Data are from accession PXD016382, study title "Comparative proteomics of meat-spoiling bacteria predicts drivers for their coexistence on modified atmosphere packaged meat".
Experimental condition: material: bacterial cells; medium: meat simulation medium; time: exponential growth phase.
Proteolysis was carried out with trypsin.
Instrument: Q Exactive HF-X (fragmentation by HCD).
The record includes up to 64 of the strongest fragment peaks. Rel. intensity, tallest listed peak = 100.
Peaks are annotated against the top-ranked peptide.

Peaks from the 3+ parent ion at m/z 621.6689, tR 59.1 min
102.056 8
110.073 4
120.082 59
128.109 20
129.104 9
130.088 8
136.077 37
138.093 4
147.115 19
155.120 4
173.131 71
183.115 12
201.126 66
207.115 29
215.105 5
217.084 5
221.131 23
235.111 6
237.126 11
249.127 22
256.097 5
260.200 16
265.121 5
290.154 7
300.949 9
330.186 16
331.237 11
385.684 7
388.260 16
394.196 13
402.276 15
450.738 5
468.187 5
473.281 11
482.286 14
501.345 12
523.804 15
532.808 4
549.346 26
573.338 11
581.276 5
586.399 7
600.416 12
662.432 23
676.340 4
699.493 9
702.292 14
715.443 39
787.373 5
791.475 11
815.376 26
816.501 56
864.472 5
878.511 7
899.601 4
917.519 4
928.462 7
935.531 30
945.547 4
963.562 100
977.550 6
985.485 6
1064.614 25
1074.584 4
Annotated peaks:
m/z 147.115: y1 +K
m/z 260.200: y2 +L
m/z 331.237: y3 +A
m/z 402.276: y4 +A
m/z 549.346: y5 +F
m/z 662.432: y6 +L
m/z 791.475: y7 +E
m/z 878.511: y8 +S
m/z 935.531: y9 +G
m/z 235.111: b2 +AY
m/z 702.292: b6
m/z 815.376: b7 +L
m/z 928.462: b8 +L
m/z 985.485: b9 +G
m/z 129.104: y1-H2O
m/z 130.088: y1-NH3
m/z 917.519: y9-H2O
m/z 207.115: a2
m/z 290.154: internal-FAA
m/z 468.187: internal-TNHD
m/z 102.056: immonium E
m/z 110.073: immonium H
m/z 120.082: immonium F
m/z 136.077: immonium Y
Leading candidate: AYTNHDLLGSELFAALK
Probability: 99%
Alternative assignments: nothing close
Order taken from the database: A1-Y2, T3-D6